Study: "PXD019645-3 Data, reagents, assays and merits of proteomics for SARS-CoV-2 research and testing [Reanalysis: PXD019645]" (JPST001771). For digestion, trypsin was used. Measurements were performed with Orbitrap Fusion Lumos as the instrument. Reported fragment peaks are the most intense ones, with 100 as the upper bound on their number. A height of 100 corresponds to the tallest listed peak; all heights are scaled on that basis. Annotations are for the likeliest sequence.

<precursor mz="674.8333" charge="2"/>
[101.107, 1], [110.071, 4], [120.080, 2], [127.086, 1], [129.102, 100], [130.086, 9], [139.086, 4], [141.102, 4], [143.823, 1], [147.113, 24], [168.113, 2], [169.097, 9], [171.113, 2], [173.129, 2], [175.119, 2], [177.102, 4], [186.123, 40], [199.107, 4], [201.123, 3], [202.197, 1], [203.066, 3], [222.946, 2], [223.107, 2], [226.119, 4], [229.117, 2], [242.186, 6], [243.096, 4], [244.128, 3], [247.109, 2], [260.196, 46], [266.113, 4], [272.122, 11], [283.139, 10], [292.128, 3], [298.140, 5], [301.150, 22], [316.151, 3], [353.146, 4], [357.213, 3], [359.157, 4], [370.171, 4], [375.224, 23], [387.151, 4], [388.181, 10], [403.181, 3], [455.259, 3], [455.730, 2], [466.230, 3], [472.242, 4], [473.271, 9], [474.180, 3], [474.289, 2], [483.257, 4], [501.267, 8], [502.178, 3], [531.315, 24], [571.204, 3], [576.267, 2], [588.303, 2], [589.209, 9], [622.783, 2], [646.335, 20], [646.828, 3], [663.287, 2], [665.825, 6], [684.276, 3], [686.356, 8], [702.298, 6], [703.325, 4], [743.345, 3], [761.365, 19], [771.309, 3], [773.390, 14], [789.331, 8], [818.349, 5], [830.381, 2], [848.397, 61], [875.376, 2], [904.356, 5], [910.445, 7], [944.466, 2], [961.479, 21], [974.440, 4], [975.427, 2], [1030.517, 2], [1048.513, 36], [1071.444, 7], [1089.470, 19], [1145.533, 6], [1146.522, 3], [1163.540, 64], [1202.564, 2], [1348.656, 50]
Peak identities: 147.11 is y1 +K; 260.20 is y2 +L; 375.22 is y3 +D; 474.29 is y4 +V; 531.32 is y5 +G; 646.34 is y6 +D; 761.37 is y7 +D; 848.40 is y8 +S; 961.48 is y9 +L; 1048.51 is y10 +S; 1163.54 is y11 +D; 186.12 is b2 +GK; 301.15 is b3 +D; 388.18 is b4 +S; 501.27 is b5 +L; 588.30 is b6 +S; 703.33 is b7 +D; 818.35 is b8 +D; 875.38 is b9 +G; 974.44 is b10 +V; 1089.47 is b11 +D; 1202.56 is b12 +L; 129.10 is y1-H2O; 130.09 is y1-NH3; 242.19 is y2-H2O; 357.21 is y3-H2O; 830.38 is y8-H2O; 944.47 is y9-NH3; 472.24 is y9-H2O 2+; 1145.53 is y11-H2O; 1146.52 is y11-NH3; 168.11 is b2-H2O; 169.10 is b2-NH3; 283.14 is b3-H2O; 370.17 is b4-H2O; 483.26 is b5-H2O; 1071.44 is b11-H2O; 473.27 is a5; 665.83 is precursor-H2O 2+; 1348.66 is precursor; 173.13 is int SL-CO; 201.12 is int SL; 203.07 is int DS; 229.12 is int DL; 244.13 is int KD; 272.12 is int DGV; 298.14 is int DSL-H2O; 316.15 is int DSL; 387.15 is int DDGV; 403.18 is int DSLS; 101.11 is Imm-K
Peptide: GKDSLSDDGVDLK
Chance of being right: 99%
Modifications: none
Chemical formula: C55H93N15O24
Precursor error: +0.2 ppm
Share of listed intensity explained: 83%
Cleavages seen: 11 of 12
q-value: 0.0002
Measured neutral mass: 1347.652 Da
Residues the ladder does not order: G1-K2